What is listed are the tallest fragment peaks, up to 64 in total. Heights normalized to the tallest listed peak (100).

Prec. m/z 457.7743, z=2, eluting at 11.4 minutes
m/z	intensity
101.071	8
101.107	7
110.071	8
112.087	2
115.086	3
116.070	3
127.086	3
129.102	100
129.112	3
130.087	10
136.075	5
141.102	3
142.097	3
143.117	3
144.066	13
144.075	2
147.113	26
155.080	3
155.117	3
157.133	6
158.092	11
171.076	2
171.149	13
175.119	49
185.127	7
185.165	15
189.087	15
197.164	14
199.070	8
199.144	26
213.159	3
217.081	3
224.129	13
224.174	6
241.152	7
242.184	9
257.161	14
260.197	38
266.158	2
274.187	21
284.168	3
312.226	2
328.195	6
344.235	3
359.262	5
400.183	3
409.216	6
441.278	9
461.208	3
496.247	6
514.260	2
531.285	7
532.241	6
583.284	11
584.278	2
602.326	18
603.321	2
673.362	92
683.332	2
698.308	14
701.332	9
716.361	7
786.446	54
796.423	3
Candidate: KLAAQEVR 99%
Precursor error: -0.5 ppm | Cleavages seen: 6 of 7 | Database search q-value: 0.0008 | Protein: Unconventional myosin-VIIb (Myo7b, Q99MZ6) | Taxon: Mus musculus | Observed mass: 913.534 Da | Residues whose order the peaks leave open: Q5-E6
Fragment assignments: 175.119 [y1] | 274.187 [y2] | 531.285 [y4] | 602.326 [y5] | 673.362 [y6] | 786.446 [y7] | 242.184 [b2] | 158.092 [y1-NH3] | 257.161 [y2-NH3] | 514.260 [y4-NH3] | 224.174 [b2-H2O] | 101.107 [a1] | 400.183 [int AAQE] | 101.071 [imm(Q)] | 112.087 [imm(R-NH3)] | 129.112 [imm(R)]

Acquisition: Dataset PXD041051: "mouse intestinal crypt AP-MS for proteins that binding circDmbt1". Sampled organism(s): Mus musculus. enzyme=trypsin. Instrument used: Q Exactive. Fragmentation used: HCD.